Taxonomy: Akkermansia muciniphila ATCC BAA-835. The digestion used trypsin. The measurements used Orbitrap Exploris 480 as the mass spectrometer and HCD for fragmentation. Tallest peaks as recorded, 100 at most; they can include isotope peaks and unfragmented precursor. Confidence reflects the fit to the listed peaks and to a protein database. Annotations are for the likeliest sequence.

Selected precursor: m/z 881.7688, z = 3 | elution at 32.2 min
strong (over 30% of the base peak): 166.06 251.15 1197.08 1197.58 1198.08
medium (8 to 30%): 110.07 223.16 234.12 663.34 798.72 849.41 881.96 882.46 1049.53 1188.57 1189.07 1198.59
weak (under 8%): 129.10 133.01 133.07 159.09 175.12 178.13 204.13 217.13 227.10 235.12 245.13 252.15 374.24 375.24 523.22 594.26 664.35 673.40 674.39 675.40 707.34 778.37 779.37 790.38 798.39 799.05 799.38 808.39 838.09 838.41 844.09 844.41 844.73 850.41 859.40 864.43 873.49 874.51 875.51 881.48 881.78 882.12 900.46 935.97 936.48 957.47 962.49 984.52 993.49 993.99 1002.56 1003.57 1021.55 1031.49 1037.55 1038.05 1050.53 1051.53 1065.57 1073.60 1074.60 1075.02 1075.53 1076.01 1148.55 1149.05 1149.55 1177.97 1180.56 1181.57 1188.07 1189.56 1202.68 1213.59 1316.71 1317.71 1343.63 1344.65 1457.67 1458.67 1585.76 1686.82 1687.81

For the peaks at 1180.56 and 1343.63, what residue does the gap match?
Difference 163.07, in line with tyrosine (Y) (residue mass 163.06).

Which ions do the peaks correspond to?
y1 +R = 175.12 | y6 = 663.34 | y7 +D = 778.37 | y8 +A = 849.41 | y9 +L = 962.49 | y10 +S = 1049.53 | y11 +M = 1180.56 | y12 +Y = 1343.63 | y13 +N = 1457.67 | y14 +K = 1585.76 | y15 +T = 1686.82 | y16++ +L = 900.46 | y17++ +A = 935.97 | y18++ +D = 993.49 | y19++ +Y = 1075.02 | y20++ +F = 1148.55 | y21++ +P = 1197.08 | y21+++ = 798.39 | b2 +IH = 251.15 | b7 = 844.41 | y21-H2O++ = 1188.07 | y21-NH3++ = 1188.57 | a2 = 223.16 | int. PF-CO = 217.13 | int. PF = 245.13 | int. PFYD = 523.22 | int. PFYDA = 594.26 | int. PFYDAL = 707.34 | Imm-H = 110.07 | b2 M+1 = 252.15 | y6 M+1 = 664.35 | y7 M+1 = 779.37 | y21+++ M+1 = 798.72 | y21+++ M+2 = 799.05 | y21+++ M+3 = 799.38 | y8 M+1 = 850.41 | y17++ M+1 = 936.48 | y18++ M+1 = 993.99 | y10 M+1 = 1050.53 | y10 M+2 = 1051.53 | y19++ M+1 = 1075.53 | y20++ M+1 = 1149.05 | y20++ M+2 = 1149.55 | y11 M+1 = 1181.57 | y21-NH3++ M+1 = 1189.07 | y21-NH3++ M+2 = 1189.56 | y21++ M+1 = 1197.58 | y21++ M+2 = 1198.08 | y21++ M+3 = 1198.59 | y13 M+1 = 1458.67 | y15 M+1 = 1687.81

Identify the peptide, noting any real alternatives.
IHPFYDALTKNYMSLADGSEKSR (0.99)